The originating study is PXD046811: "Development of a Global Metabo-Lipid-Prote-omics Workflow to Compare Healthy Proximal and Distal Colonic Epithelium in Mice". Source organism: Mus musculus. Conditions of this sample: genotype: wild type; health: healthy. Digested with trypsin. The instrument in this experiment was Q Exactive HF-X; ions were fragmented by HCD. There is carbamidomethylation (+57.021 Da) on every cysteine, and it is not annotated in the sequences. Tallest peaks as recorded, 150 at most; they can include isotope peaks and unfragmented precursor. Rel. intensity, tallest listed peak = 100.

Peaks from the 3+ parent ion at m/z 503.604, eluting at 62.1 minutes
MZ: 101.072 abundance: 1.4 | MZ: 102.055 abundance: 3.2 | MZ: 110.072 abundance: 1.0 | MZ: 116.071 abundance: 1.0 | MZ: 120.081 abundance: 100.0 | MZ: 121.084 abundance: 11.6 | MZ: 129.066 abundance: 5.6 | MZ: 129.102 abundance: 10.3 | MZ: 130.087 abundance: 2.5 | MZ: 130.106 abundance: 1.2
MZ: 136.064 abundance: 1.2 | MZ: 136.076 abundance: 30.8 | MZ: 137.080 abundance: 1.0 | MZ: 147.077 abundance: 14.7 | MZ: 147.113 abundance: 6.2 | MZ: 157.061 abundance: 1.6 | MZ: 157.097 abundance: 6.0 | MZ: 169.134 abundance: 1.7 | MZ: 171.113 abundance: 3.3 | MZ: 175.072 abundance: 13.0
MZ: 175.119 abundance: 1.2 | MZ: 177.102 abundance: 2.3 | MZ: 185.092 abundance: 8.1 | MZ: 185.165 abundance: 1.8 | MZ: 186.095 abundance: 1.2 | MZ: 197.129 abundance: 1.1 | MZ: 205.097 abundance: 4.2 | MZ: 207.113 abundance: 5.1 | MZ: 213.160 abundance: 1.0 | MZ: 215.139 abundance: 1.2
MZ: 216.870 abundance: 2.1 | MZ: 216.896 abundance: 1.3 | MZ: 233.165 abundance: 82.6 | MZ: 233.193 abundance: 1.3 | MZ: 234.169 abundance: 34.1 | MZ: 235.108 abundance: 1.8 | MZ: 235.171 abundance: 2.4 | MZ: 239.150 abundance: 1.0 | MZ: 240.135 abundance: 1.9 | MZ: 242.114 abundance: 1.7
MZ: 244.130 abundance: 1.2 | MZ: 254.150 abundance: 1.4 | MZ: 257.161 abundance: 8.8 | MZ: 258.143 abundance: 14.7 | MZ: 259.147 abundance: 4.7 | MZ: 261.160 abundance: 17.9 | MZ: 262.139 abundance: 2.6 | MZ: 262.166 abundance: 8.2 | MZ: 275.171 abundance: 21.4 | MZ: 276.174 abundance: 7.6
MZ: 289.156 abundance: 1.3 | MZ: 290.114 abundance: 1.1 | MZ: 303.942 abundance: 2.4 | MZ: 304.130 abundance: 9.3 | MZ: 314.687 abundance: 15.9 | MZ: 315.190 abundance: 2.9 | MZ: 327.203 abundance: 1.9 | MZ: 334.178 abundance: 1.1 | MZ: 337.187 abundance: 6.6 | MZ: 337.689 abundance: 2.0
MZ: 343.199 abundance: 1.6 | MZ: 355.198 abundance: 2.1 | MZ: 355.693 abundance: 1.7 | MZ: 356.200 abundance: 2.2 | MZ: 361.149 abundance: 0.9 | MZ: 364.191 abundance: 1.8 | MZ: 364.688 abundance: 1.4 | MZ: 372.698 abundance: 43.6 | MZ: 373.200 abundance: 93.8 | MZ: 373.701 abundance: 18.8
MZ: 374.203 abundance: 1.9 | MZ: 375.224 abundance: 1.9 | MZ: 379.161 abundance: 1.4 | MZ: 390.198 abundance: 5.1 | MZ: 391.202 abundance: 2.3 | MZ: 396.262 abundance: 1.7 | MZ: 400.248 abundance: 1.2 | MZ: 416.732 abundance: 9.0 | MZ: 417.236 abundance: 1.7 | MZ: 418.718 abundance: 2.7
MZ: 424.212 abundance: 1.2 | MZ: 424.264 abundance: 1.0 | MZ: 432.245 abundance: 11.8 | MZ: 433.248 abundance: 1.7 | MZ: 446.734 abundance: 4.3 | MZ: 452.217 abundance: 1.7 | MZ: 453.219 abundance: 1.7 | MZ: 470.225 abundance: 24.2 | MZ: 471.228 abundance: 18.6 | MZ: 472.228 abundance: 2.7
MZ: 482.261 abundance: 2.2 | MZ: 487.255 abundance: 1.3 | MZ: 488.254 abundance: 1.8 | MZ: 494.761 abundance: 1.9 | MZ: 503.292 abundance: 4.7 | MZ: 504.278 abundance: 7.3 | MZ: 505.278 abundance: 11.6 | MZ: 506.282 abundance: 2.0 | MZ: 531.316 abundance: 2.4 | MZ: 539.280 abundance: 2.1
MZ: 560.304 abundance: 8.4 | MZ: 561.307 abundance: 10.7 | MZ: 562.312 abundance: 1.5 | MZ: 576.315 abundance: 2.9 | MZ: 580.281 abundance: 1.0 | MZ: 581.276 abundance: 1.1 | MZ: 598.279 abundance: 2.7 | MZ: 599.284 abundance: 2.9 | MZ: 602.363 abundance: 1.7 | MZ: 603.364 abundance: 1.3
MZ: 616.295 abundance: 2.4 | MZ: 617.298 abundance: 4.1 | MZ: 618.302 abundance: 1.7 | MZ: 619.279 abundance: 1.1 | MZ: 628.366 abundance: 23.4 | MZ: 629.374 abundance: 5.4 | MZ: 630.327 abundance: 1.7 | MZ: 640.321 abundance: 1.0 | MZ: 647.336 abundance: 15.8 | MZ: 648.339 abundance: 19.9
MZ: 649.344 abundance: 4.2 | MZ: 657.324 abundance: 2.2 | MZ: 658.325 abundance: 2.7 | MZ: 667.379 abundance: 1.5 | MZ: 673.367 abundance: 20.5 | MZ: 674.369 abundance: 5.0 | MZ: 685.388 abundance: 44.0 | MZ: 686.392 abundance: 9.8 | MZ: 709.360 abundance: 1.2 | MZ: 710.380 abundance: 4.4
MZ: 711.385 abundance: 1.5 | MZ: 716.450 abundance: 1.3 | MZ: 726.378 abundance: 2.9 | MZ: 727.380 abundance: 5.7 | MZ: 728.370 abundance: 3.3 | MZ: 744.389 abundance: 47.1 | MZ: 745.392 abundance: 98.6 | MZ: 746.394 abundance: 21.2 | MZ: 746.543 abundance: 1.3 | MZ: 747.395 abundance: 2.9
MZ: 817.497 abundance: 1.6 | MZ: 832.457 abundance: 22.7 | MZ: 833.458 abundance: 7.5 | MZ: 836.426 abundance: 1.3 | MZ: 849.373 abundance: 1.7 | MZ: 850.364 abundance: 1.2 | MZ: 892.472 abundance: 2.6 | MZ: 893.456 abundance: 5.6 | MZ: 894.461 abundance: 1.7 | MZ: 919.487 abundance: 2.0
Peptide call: YDLPALYNFHKK, very weak, 25%; or anything else, moderate, 75%
Measured neutral mass: 1507.790 Da
Fragment annotation: 110.072 (imm. H), 120.081 (imm. F), 121.084 (imm. F 13C), 129.102 (y1-H2O), 130.087 (y1-NH3), 130.106 (y1-H2O 13C), 136.076 (imm. Y), 137.080 (imm. Y 13C), 147.113 (y1), 337.187 (y5(2+)), 337.689 (y5(2+) 13C), 364.191 (a3), 418.718 (y6(2+)), 673.367 (b6), 674.369 (b6 13C), 836.426 (b7)
Another precursor seems to contribute: SSFGPVGLDK (2+), giving 175.072 (b2), 262.139 (y2), 375.224 (y3), 379.161 (b4), 432.245 (y4), 531.316 (y5), 628.366 (y6), 685.388 (y7), 745.392 (b8), 832.457 (y8), 919.487 (y9)